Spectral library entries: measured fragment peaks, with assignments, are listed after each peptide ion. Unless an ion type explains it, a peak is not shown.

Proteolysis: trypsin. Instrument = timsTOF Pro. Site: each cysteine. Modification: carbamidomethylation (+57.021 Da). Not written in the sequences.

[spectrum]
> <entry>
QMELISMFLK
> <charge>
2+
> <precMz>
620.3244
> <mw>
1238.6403
# peak_mz;abundance;label
366.144;24;SMF internal
371.138;15;b3-H2O
372.124;29;b3-NH3
407.267;28;y3
538.300;19;y4
597.303;15;b5-H2O
625.334;100;y5
684.334;34;b6-H2O
738.421;22;y6
851.504;14;y7
962.444;10;b8-H2O
980.546;49;y8
1111.583;16;y9
Reliability: 99%

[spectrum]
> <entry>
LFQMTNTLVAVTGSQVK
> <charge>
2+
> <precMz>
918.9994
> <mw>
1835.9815
# peak_mz;abundance;label
345.173;11;VTGS internal
389.219;50;b3
461.268;7;y4
518.295;34;y5
520.253;15;b4
601.324;8;y6-H2O
619.340;100;y6
621.303;21;b5
718.323;10;b6-NH3
718.405;23;y7
788.923;9;y15^2+
789.440;77;y8
888.514;15;y9
932.452;22;b8-NH3
949.471;8;b8
1001.614;21;y10
1030.533;7;b9-H2O
1198.682;7;y12-H2O
1431.754;9;y14-NH3
1558.822;39;y15-H2O
1836.990;63;prec
Reliability: 99%